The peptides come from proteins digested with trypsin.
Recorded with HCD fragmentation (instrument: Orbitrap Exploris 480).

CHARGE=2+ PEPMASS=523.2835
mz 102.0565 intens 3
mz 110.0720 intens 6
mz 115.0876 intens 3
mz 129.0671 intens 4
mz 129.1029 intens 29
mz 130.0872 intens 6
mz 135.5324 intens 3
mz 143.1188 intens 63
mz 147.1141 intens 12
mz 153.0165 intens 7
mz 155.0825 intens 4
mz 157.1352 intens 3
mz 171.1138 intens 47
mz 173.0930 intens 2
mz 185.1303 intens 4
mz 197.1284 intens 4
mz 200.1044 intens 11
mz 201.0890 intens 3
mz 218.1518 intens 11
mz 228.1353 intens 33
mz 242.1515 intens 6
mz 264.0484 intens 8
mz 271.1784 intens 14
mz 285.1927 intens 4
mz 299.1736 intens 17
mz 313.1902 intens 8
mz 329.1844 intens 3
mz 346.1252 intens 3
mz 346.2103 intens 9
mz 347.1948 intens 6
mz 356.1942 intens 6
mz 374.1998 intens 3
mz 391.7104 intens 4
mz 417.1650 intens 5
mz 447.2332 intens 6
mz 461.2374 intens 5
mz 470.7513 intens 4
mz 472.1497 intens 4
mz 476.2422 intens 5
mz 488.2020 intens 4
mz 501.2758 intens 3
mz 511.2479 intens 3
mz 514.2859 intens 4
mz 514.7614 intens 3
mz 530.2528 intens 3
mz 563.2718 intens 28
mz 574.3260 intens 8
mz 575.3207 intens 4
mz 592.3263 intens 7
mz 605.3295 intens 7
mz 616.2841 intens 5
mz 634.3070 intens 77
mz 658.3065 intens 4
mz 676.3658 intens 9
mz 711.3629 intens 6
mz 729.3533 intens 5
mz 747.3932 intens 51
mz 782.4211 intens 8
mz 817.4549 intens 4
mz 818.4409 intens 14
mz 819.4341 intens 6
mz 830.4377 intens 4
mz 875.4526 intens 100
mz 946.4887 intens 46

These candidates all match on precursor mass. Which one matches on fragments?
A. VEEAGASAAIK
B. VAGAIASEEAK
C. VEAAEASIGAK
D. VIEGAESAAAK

B, sequence VAGAIASEEAK. How many b and y ions does each candidate match? 3 for A, 13 for B, 5 for C and 3 for D.

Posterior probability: 99%
Explained peaks: 102.0565 (imm E); 129.0671 (int AG); 129.1029 (y1-18); 130.0872 (y1-17); 143.1188 (a2); 147.1141 (y1); 157.1352 (int AI-28); 171.1138 (b2); 173.0930 (int EA-28); 185.1303 (int AI); 200.1044 (int AGA); 201.0890 (int EA); 218.1518 (y2); 228.1353 (b3); 242.1515 (int GAI); 271.1784 (a4); 299.1736 (b4); 313.1902 (int AGAI); 329.1844 (y3-18); 346.1252 (int SEE); 347.1948 (y3); 374.1998 (y7^2+); 417.1650 (int ASEE); 476.2422 (y4); 563.2718 (y5); 634.3070 (y6); 747.3932 (y7); 875.4526 (y9); 946.4887 (y10)